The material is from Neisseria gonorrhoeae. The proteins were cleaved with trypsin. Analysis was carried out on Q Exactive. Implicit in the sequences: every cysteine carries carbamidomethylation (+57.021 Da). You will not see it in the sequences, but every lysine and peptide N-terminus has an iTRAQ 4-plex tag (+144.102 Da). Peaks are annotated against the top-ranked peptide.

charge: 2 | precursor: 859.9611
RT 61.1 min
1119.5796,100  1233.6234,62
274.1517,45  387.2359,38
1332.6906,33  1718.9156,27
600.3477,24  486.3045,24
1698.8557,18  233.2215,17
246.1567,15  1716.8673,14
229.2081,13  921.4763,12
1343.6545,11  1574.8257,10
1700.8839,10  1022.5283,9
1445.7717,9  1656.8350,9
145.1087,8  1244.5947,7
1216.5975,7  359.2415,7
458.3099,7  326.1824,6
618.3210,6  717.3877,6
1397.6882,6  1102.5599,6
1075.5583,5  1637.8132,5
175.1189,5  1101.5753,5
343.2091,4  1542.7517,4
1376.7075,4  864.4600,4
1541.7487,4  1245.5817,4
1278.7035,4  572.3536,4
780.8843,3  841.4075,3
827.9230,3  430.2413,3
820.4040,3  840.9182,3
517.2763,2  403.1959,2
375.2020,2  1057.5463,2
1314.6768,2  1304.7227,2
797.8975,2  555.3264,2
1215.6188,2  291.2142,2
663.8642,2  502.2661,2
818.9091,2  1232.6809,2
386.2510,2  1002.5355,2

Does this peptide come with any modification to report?
None.

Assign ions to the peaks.
| m/z | ion |
|---|---|
| 175.12 | y1 +R |
| 246.16 | y2 +A |
| 343.21 | y3 +P |
| 430.24 | y4 +S |
| 517.28 | y5 +S |
| 618.32 | y6 +T |
| 717.39 | y7 +V |
| 864.46 | y8 +F |
| 921.48 | y9 +G |
| 1022.53 | y10 +T |
| 1119.58 | y11 +P |
| 1233.62 | y12 +N |
| 1332.69 | y13 +V |
| 1445.77 | y14 +I |
| 274.15 | b1 +E |
| 387.24 | b2 +I |
| 486.30 | b3 +V |
| 600.35 | b4 +N |
| 1002.54 | b8 |
| 1376.71 | b12 |
| 326.18 | y3-NH3 |
| 1101.58 | y11-H2O |
| 1102.56 | y11-NH3 |
| 1215.62 | y12-H2O |
| 1216.60 | y12-NH3 |
| 1314.68 | y13-H2O |
| 359.24 | a2 |
| 458.31 | a3 |
| 572.35 | a4 |
| 1718.92 | parent |
| 403.20 | int PTGF |
| 502.27 | int PTGFV |
| 145.11 | whole tag |

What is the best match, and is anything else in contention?
EIVNPTGFVTSSPAR (confidence 99%)

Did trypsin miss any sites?
Missed cleavages: none.

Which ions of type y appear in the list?
y1, y2, y3, y4, y5, y6, y7, y8, y9, y10, y11, y12, y13 and y14.